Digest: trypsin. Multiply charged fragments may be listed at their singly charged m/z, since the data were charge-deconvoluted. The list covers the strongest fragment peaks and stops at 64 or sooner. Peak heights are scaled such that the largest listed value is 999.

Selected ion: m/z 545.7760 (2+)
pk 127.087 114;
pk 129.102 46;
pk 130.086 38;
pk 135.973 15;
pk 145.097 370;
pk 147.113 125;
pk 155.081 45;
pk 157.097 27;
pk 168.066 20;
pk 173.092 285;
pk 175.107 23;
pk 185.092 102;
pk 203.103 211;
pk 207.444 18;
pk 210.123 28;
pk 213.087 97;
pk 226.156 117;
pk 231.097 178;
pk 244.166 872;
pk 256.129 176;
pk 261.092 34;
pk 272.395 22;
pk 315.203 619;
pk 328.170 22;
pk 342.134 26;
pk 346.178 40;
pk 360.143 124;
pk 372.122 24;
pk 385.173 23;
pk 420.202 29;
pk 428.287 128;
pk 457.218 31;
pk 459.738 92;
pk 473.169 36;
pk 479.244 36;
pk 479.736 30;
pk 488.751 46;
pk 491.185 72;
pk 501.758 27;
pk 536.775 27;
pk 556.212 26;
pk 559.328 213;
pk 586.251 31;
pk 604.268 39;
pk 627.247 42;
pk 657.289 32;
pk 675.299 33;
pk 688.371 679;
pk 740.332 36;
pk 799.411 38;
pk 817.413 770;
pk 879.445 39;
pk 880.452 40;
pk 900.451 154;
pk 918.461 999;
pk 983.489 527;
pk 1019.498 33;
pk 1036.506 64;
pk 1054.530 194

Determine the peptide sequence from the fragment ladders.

The precursor m/z of 545.7760 at charge 2+ translates to a neutral mass of 1089.537 Da.

y ions read from the C-terminal end; the starting point is water plus a proton (19.018):
y1 147.113: +128.095 = K
y2 244.166: +97.053 = P
y3 315.203: +71.037 = A
y4 428.287: +113.084 = L/I
y5 559.328: +131.041 = M
y6 688.371: +129.043 = E
y7 817.413: +129.042 = E
y8 918.461: +101.048 = T
Interval from the last y ion to the full peptide (MH+): 172.08 = tentatively A + T, order unknown

Sequence with mass gaps: {172.08}TEEMLAPK. L is written for L/I.

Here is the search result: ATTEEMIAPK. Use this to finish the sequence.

172.08 = AT (calculated 172.085)
Calculated mass 1089.538 Da; observed 1089.537 Da.

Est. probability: 99%
Peaks accounted for: 129.102 -> y1-H2O, 130.086 -> y1-NH3, 145.097 -> a2, 147.113 -> y1, 155.081 -> b2-H2O, 173.092 -> b2, 175.107 -> internal-TT-CO, 185.092 -> internal-TT-H2O, 203.103 -> internal-TT, 213.087 -> internal-TE-H2O, 226.156 -> y2-H2O, 231.097 -> internal-TE, 244.166 -> y2, 256.129 -> b3-H2O, 261.092 -> internal-EM, 315.203 -> y3, 360.143 -> internal-TEE, 385.173 -> b4-H2O, 428.287 -> y4, 459.738 -> y8(2+), 536.775 -> precursor-H2O(2+), 559.328 -> y5, 688.371 -> y6, 817.413 -> y7, 900.451 -> y8-H2O, 918.461 -> y8